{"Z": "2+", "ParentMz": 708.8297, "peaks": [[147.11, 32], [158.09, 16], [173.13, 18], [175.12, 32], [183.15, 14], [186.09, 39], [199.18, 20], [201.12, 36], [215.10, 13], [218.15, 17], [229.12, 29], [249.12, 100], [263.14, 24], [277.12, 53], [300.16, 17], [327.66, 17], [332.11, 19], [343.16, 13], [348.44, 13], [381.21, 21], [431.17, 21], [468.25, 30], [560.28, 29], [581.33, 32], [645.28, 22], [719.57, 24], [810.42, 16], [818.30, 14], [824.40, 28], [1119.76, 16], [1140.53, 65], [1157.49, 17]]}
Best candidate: FESDEVELSYAK - firm
Modified residues: none | Formula: C63H93N13O24 | Monoisotopic mass: 1415.6456 Da | Mass error: -0.6 ppm | Bond coverage: 6 of 11 | Protein match: Heterogeneous nuclear ribonucleoprotein U (HNRNPU, Q00839) | Protein positions: 412-423
Peak annotations:
ion	m/z
y1	147.11
y2-NH3	201.12
y2	218.15
EV internal	229.12
a2	249.12
b2	277.12
ESD internal	332.11
y3	381.21
y4	468.25
y5	581.33
y10	1140.53

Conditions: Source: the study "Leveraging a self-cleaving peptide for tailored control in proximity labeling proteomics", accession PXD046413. Material from Homo sapiens was analysed. Sample details: material: cells; extract: streptavidin pull-down of biotinylated proteins. Enzyme: trypsin. Tandem mass spectra were obtained on Q Exactive HF. Fragment m/z values are singly charged equivalents where a charge could be assigned, and as recorded otherwise.